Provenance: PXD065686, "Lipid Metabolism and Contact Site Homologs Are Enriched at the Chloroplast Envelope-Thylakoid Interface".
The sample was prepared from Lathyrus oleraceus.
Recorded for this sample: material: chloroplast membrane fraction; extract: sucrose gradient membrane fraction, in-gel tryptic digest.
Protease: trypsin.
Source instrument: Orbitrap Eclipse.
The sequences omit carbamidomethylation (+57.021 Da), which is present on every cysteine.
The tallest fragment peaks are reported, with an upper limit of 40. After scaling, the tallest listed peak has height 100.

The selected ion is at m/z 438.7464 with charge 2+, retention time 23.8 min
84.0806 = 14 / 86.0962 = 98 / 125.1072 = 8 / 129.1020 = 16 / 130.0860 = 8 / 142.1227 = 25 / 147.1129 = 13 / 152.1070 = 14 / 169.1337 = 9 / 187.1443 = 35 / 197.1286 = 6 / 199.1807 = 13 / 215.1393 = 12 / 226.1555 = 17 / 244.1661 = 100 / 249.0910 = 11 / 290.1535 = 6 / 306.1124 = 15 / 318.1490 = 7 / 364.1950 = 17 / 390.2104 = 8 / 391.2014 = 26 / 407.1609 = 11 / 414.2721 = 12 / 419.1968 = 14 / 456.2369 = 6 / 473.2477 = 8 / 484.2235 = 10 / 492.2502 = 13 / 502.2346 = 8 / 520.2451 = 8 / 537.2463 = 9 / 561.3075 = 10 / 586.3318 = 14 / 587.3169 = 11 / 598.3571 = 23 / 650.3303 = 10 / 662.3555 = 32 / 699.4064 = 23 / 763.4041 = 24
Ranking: {"LTTM[Oxidation]GIPK": "very strong"}
Chemical formula: C38H69N9O12S
Explained intensity: 73%
Protein: Uncharacterized protein (KIW84_015404, A0A9D5BQ75)
Taxon: Pisum sativum
Observed mass: 875.478 Da
Residues whose order the peaks leave open: none
Ions assigned:
  147.1129 y(1)
  244.1661 y(2)
  414.2721 y(4)
  561.3075 y(5)
  662.3555 y(6)
  763.4041 y(7)
  215.1393 b(2)
  520.2451 b(5)
  129.1020 y(1)-H2O
  130.0860 y(1)-NH3
  226.1555 y(2)-H2O
  598.3571 y(6)-CH4SO
  699.4064 y(7)-CH4SO
  197.1286 b(2)-H2O
  502.2346 b(5)-H2O
  187.1443 a(2)
  492.2502 a(5)
  249.0910 internal-TM[Oxidation]
  306.1124 internal-TM[Oxidation]G
  318.1490 internal-M[Oxidation]GI
  407.1609 internal-TTM[Oxidation]G
  419.1968 internal-TM[Oxidation]GI
  84.0806 immonium K-NH3
  86.0962 immonium L/I